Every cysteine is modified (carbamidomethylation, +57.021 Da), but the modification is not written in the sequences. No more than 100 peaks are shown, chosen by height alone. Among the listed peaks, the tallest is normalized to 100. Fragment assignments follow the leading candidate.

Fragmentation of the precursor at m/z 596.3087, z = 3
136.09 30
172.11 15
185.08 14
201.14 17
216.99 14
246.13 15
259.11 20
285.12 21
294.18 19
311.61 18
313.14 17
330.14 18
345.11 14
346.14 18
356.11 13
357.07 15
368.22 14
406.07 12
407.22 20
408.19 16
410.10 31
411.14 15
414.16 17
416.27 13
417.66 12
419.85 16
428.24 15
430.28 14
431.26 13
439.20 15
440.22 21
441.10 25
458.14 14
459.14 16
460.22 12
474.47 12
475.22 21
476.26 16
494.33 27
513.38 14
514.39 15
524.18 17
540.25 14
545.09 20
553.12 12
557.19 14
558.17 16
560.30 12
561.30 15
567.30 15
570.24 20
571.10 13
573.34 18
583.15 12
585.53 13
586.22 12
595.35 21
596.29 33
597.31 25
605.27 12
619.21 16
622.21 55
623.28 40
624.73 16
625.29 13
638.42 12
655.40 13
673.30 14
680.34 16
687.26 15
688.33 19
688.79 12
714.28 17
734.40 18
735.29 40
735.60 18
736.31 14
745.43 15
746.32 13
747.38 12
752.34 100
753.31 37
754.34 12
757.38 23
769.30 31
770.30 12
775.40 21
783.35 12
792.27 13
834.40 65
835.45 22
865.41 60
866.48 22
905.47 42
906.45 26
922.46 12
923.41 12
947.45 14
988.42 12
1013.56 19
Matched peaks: 294.18 is y2; 407.22 is y3; 494.33 is y4; 557.19 is b5-H2O; 558.17 is b5-NH3; 605.27 is y5-H2O; 623.28 is y5; 688.33 is b6; 752.34 is y6; 753.31 is y6 M+1; 775.40 is b7; 865.41 is y7; 866.48 is y7 M+1; 922.46 is b8
Peptide: STKEELSFLEESLFK
ID confidence: very high
Other contenders: none in contention
Modified residues: none | Molecular formula: C81H127N17O28 | Calculated mass: 1785.9036 Da | Intensity explained: 21% | Taxon: Trichodesmium erythraeum | Neutral mass: 1785.904 Da | Order taken from the database: S1-L6, F14-K15

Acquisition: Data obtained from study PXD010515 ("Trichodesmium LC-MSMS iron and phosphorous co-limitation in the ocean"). The analysed material came from Trichodesmium erythraeum IMS101. Experimental condition: strain: IMS101. Proteins were proteolysed with trypsin. Instrument = Orbitrap Fusion. Fragment m/z values are accurate only to about 0.5.